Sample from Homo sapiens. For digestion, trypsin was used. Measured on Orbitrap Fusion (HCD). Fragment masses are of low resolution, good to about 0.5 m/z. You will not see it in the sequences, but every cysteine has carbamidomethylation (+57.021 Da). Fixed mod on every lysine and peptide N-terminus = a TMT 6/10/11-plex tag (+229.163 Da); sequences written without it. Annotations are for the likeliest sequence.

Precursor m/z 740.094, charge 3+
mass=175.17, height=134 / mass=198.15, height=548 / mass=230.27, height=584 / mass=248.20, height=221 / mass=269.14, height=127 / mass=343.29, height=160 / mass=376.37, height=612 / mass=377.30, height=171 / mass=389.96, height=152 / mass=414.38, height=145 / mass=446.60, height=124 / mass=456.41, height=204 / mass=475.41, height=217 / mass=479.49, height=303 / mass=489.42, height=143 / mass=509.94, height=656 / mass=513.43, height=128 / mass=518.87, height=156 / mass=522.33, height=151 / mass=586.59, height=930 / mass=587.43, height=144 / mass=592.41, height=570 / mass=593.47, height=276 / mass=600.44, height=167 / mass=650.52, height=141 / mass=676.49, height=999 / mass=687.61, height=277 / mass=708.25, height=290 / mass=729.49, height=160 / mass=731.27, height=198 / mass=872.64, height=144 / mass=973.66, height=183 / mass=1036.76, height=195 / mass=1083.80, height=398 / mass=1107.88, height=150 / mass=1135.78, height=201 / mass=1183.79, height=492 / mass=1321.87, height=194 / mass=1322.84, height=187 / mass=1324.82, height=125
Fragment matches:
586.59	y3
509.94	b8-H2O(2+)
376.37	y1
1083.80	y8
687.61	y4
475.41	b7(2+)
456.41	b2
1135.78	b9
1036.76	b8
377.30	y1 iso1
343.29	b1
518.87	b8(2+)
389.96	b5(2+)
587.43	y3 iso1
872.64	y6
489.42	y2
650.52	b4
Best match: LLHGQNGSVPNGQTPLK - 0.99
Mods: only the fixed ones
Chemical formula: C92[13C]8H166N26[15N]2O28
Calculated mass: 2217.2635 Da
Intensity explained: 43%
Protein: Dyslexia-associated protein KIAA0319-like protein (KIAA0319L, Q8IZA0)
Observed mass: 2217.260 Da
Residues the ladder does not order: H3-G4, N6-G7, P10-N11, G12-Q13